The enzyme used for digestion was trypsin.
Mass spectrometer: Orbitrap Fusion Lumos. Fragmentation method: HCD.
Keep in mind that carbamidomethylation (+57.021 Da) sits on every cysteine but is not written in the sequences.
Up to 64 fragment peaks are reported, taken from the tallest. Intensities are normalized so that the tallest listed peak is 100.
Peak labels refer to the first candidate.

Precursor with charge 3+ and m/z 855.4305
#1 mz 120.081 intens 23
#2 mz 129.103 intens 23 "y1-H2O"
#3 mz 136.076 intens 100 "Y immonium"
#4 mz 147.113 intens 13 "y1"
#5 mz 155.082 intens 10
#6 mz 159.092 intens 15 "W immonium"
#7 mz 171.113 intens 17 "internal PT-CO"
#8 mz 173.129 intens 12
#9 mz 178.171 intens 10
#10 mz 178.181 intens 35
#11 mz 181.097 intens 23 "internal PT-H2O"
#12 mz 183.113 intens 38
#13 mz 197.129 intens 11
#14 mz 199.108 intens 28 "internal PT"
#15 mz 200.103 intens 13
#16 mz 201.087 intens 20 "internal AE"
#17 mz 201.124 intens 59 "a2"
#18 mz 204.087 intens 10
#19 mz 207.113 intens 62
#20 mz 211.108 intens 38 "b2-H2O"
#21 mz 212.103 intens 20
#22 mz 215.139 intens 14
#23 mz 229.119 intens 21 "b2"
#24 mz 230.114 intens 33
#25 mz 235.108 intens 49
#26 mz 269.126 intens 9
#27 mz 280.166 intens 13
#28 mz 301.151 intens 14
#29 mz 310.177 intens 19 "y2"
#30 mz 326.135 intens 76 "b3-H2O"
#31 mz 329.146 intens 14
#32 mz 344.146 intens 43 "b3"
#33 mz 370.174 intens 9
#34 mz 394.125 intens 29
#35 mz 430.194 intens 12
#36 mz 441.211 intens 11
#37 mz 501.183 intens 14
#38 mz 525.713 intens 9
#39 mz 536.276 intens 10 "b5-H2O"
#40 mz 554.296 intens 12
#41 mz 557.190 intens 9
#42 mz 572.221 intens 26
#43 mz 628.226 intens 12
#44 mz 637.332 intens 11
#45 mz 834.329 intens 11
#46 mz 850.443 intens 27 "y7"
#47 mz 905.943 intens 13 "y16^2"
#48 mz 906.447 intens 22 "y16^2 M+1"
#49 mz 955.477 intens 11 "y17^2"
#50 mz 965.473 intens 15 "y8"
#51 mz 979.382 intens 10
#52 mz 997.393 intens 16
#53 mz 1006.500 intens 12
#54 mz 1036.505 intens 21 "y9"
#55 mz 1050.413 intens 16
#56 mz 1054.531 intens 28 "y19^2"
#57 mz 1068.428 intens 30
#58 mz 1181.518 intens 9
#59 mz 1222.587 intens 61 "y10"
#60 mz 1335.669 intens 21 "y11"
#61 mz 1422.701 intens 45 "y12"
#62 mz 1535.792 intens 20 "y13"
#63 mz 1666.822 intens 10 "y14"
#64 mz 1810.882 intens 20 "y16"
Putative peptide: EVDLPTVGSMLSIWADRPSAEYK - confident
Modified residues: none
Calculated monoisotopic mass: 2563.2628 Da
Backbone bonds with an ion: 15 of 22
Cleavage: one end was not made by the enzyme
Stretches of unproven order: E1-V2, P5-T6, G8-S9, R17-E21